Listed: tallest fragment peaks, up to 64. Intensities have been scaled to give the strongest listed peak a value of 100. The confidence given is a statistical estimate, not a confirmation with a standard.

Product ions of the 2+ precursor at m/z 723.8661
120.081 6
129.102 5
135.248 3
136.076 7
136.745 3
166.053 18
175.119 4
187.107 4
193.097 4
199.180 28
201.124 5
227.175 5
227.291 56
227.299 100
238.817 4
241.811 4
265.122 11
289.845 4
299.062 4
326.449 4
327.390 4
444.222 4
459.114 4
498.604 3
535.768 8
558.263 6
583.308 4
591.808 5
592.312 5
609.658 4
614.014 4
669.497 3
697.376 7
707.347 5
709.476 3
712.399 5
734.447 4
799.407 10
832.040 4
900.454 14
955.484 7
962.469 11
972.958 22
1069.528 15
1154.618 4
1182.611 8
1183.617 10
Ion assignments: 166.053 y(1) +M(ox), 265.122 y(2) +V, 712.399 b(6), 955.484 b(8) +EN, 1069.528 b(9) +N, 1182.611 b(10) +L, 591.808 b(10)^2+, 201.124 y(2)-CH4SO, 1154.618 a(10), 592.312 b(10)^2+ isotope, 1183.617 b(10) isotope
ID: RVEVLDENNLVM(ox)
Probability: 80%
Other candidates: anything else (prob. 20%)
Measured neutral mass: 1445.718 Da

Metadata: Sample species: Homo sapiens. Carotid endarterectomy specimens from symptomatic and asymptomatic patients were dissected into the maximally diseased plaque zone and adjacent marginal zones. Extracellular vesicles were isolated from each region and profiled by label-free proteomics alongside a subset of intact tissues. The aim is to see how the plaque vesicle proteome differs by symptom status and tissue region. Tissue was pulverised and extracted in RIPA buffer. EVs were isolated by collagenase digestion, size exclusion chromatography and density gradient ultracentrifugation. Digestion used the PreOmics iST kit (Lys-C/trypsin). Label-free LC-MS/MS was run on an Orbitrap Exploris 480. The proteins were cleaved with trypsin. The spectra come from Orbitrap Exploris 480, and fragmentation was by HCD.